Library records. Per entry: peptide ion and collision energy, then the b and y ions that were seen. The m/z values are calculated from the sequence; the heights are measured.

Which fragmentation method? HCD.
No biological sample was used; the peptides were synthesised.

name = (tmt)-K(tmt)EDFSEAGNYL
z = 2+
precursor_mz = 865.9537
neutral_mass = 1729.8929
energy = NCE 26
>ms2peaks
295.165 8 = y2 / 409.208 1 = y3 / 533.303 4 = b5²⁺ / 537.267 1 = y5 / 587.428 3 = b1
597.824 23 = b6²⁺ / 633.343 23 = b7²⁺ / 661.853 25 = b8²⁺ / 716.471 2 = b2 / 718.875 100 = b9²⁺
800.406 55 = b10²⁺ / 831.498 12 = b3 / 900.410 2 = y8 / 978.566 3 = b4 / 1065.598 2 = b5
1194.641 6 = b6 / 1265.678 5 = b7 / 1322.699 4 = b8 / 1436.742 4 = b9

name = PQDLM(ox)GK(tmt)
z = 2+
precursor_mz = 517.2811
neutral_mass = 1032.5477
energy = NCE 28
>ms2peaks
226.119 100 = b2 / 341.146 62 = b3 / 376.276 41 = y1 / 433.297 99 = y2 / 454.230 35 = b4
468.755 31 = y6²⁺ / 580.333 62 = y3 / 601.265 19 = b5 / 693.417 30 = y4 / 808.444 81 = y5
936.502 5 = y6

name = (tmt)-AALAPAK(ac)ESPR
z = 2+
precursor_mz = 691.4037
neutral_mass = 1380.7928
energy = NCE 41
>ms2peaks
175.119 25 = y1 / 272.172 32 = y2 / 301.207 73 = b1 / 359.204 42 = y3 / 372.244 100 = b2
485.328 87 = b3 / 488.246 5 = y4 / 556.366 82 = b4 / 653.418 4 = b5 / 658.352 4 = y5
724.456 13 = b6 / 729.389 4 = y6 / 826.442 30 = y7 / 894.561 6 = b7 / 897.479 17 = y8
1010.563 11 = y9 / 1023.604 3 = b8 / 1081.600 13 = y10 / 1110.636 2 = b9

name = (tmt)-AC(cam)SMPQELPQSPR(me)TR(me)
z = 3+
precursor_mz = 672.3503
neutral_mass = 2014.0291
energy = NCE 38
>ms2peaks
189.135 18 = y1 / 279.180 4 = y4²⁺ / 290.182 3 = y2 / 301.207 7 = b1 / 322.696 2 = y5²⁺
435.251 26 = y7²⁺ / 461.238 8 = b2 / 491.793 21 = y8²⁺ / 548.270 32 = b3 / 556.315 2 = y9²⁺
557.352 3 = y4 / 644.384 4 = y5 / 668.870 17 = y11²⁺ / 679.310 100 = b4 / 734.390 3 = y12²⁺
772.442 2 = y6 / 777.906 3 = y13²⁺ / 857.922 4 = y14²⁺ / 869.495 19 = y7 / 904.422 12 = b6
913.958 1 = b14²⁺ / 982.579 2 = y8 / 1033.464 25 = b7 / 1111.622 2 = y9 / 1146.548 6 = b8
1336.733 2 = y11

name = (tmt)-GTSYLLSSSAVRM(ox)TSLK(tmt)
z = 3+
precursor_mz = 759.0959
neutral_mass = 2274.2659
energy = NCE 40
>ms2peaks
287.192 18 = b1 / 376.276 68 = y1 / 388.239 17 = b2 / 475.271 25 = b3 / 489.360 25 = y2
576.392 86 = y3 / 638.335 68 = b4 / 677.440 36 = y4 / 726.406 23 = b12²⁺ / 751.419 100 = b5
824.475 5 = y5 / 864.503 50 = b6 / 944.524 3 = y15²⁺ / 950.506 3 = b16²⁺ / 951.535 21 = b7
1038.567 13 = b8 / 1125.599 12 = b9 / 1196.636 18 = b10 / 1295.704 23 = b11 / 1900.005 8 = b16

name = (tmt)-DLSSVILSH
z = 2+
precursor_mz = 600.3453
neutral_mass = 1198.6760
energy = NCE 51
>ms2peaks
156.077 100 = y1 / 243.109 24 = y2 / 345.197 47 = b1 / 458.281 19 = b2 / 545.313 35 = b3
632.345 78 = b4 / 731.414 29 = b5 / 844.498 5 = b6

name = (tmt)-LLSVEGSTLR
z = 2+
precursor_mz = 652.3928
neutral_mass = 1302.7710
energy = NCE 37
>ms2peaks
175.119 100 = y1 / 288.203 13 = y2 / 343.254 99 = b1 / 389.251 5 = y3 / 456.338 49 = b2
476.283 4 = y4 / 533.304 78 = y5 / 543.370 47 = b3 / 642.439 46 = b4 / 662.347 17 = y6
761.415 16 = y7 / 771.481 48 = b5 / 828.503 28 = b6 / 848.447 62 = y8 / 915.535 28 = b7
961.531 86 = y9 / 1016.583 22 = b8 / 1129.667 17 = b9